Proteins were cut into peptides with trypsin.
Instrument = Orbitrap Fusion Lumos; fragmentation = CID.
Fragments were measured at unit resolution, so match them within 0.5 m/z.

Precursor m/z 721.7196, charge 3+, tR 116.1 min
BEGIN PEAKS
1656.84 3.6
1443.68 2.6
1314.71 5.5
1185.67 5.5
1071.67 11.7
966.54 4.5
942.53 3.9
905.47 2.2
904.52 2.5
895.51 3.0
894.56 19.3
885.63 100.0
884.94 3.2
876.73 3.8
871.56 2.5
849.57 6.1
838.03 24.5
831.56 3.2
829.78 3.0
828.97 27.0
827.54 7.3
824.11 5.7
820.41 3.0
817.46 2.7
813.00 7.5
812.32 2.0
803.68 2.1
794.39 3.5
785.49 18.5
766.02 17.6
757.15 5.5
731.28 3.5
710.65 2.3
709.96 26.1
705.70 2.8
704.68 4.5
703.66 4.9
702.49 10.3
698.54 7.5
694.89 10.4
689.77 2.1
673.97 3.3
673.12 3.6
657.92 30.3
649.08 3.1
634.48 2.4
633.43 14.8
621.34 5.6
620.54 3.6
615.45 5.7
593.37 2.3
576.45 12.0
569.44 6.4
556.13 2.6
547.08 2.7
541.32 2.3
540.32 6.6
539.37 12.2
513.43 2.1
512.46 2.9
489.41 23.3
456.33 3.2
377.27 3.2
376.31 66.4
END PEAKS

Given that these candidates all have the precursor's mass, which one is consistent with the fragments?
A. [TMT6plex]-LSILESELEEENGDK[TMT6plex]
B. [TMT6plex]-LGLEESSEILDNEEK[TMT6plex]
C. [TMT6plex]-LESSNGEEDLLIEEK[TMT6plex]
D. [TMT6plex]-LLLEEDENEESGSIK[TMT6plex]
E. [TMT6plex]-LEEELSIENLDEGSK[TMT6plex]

It's D: [TMT6plex]-LLLEEDENEESGSIK[TMT6plex]. Tally of matched b and y ions: 3 for A, 3 for B, 5 for C, 15 for D and 2 for E.

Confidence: confident
Explained peaks: 376.31 = y1+, 377.27 = y1+ iso1, 456.33 = b2+, 489.41 = y2+, 547.08 = y8++, 569.44 = b3+, 576.45 = y3+, 593.37 = b8++, 615.45 = y4-H2O+, 633.43 = y4+, 634.48 = y4+ iso1, 657.92 = b9++, 698.54 = b4+, 702.49 = y5-H2O+, 703.66 = y5-H2O+ iso1, 766.02 = b11++, 785.49 = b12-H2O++, 794.39 = b12++, 827.54 = b5+, 828.97 = b13-H2O++, 831.56 = y6-H2O+, 838.03 = b13++, 849.57 = y6+, 885.63 = b14-H2O++, 894.56 = b14++, 942.53 = b6+, 1071.67 = b7+, 1185.67 = b8+, 1314.71 = b9+, 1443.68 = b10+, 1656.84 = b13-H2O+